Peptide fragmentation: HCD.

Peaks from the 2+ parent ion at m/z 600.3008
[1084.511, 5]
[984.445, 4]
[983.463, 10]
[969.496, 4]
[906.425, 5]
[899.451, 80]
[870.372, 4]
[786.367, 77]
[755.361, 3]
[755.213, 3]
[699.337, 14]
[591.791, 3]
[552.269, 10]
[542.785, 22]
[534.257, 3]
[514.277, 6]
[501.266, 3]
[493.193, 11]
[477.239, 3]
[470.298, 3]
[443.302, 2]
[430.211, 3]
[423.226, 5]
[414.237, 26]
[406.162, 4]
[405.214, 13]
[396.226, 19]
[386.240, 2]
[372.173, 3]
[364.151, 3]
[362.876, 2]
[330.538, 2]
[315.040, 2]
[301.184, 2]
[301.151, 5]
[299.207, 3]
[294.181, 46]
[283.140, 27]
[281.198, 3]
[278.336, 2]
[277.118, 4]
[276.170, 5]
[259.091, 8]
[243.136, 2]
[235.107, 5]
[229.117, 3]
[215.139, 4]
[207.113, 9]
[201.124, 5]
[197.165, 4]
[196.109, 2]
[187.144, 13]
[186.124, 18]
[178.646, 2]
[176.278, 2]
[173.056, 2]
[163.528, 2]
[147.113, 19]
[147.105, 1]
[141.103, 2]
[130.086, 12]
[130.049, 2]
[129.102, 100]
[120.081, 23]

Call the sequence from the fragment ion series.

In neutral form, the 2+ precursor at m/z 600.3008 has a mass of 1198.587 Da.

y series, C-terminal end first, starting from the mass of water plus a proton (19.018):
y1 147.113: +128.095 = K
y2 294.181: +147.068 = F
y3 423.226: +129.045 = E
y4 552.269: +129.043 = E
y5 699.337: +147.068 = F
y6 786.367: +87.030 = S
y7 899.451: +113.084 = L/I
From the final y ion to the whole peptide (MH+): 300.14 = a gap of unknown composition

b series, N-terminal residue first, counted from a proton (1.007):
b2 173.056: +172.049 = a gap consistent with D + G
b3 301.151: +128.095 = K
b4 414.237: +113.086 = L/I
b5 501.266: +87.029 = S
b(n) 906.425: +405.159 = a gap of unknown composition
Between the last b ion and the whole peptide (MH+ - H2O): 275.16 = a gap consistent with F + K

Reading, N- to C-terminus: <172.049>KLSFEEFK (unresolved stretches are given as masses). Each L may be isoleucine.

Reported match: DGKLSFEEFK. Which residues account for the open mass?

172.049 Da is DG, whose residues add up to 172.048.
The whole peptide comes to 1198.587 Da, against 1198.587 measured.

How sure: 99%
Marked peaks: 120.081 is imm(F); 129.102 is y1-H2O; 130.086 is y1-NH3; 147.113 is y1; 173.056 is b2; 186.124 is int(GK); 201.124 is int(LS); 207.113 is int(SF-CO); 235.107 is int(SF); 259.091 is int(EE); 276.170 is y2-H2O; 277.118 is int(FE); 283.140 is b3-H2O; 294.181 is y2; 299.207 is int(GKL); 301.151 is b3; 364.151 is int(SFE); 386.240 is a4; 396.226 is b4-H2O; 405.214 is y3-H2O; 406.162 is int(FEE); 414.237 is b4; 423.226 is y3; 477.239 is int(LSFE); 493.193 is int(SFEE); 501.266 is b5; 514.277 is y8 2+; 534.257 is y4-H2O; 542.785 is y9 2+; 552.269 is y4; 591.791 is precursor-NH3 2+; 699.337 is y5; 786.367 is y6; 899.451 is y7; 906.425 is b8